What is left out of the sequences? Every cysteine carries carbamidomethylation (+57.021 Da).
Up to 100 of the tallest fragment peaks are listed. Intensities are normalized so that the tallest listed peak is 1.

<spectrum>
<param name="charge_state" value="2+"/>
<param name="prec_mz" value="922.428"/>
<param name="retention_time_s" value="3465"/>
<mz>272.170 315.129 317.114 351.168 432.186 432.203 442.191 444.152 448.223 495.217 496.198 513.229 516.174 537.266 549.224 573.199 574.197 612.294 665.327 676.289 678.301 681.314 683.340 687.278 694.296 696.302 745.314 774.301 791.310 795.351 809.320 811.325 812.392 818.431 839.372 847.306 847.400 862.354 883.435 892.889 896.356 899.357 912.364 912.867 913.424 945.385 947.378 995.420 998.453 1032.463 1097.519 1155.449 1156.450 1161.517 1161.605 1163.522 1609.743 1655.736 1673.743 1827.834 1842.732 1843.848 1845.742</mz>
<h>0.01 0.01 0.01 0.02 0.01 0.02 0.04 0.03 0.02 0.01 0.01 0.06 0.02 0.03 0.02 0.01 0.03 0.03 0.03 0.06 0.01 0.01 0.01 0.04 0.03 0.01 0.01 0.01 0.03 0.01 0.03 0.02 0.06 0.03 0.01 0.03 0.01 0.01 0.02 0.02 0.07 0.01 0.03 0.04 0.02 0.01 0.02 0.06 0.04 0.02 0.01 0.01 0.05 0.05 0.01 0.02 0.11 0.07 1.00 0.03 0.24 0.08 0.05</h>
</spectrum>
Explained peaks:
y(3) +GM(ox)K	351.168
y(5) +SV	537.266
y(6) +Q	665.327
y(7) +F	812.392
y(8) +A	883.435
y(9) +D	998.453
y(10) +Y	1161.517
y(15)	1673.743
b(6)	612.294
b(7) +A	683.340
b(10) +YDA	1032.463
y(10)-CH4SO	1097.519
y(15)-CH4SO	1609.743
y(15)-H2O	1655.736
precursor-H2O²⁺	913.424
precursor	1843.848
internal DQA	315.129
internal PTDQ	442.191
internal PTDQA	513.229
internal PTDQAY	676.289
Proposed peptide: AVPTDQAYDAFQSVGM(ox)K, 0.99
Mods: oxidation on M16
Monoisotopic mass: 1842.8458 Da
Share of listed intensity explained: 60%
Bonds covered: 9 of 16
Observed mass: 1842.841 Da
Further peaks fit a co-eluting peptide: GPCEELCVSDFDCPR/2 at m/z 920.87, with y(2) 272.170, y(3) 432.203, b(4) 444.152, b(5) 573.199, y(5) 694.296, y(6) 809.320, y(7) 896.356, y(8) 995.420, y(9) 1155.449

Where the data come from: The study characterises the proteome of rainbow trout coelomic fluid and looks for proteins that explain why salmonid eggs stay viable after ovulation. Coelomic fluid from three salmonid species was compared with ovarian fluid from non-salmonid fishes. Rainbow trout coelomic fluid was also fractionated by gel filtration and anion exchange, and the fractions that preserved egg viability were analysed. Digestion was done with trypsin. Mass spectrometer: timsTOF Pro.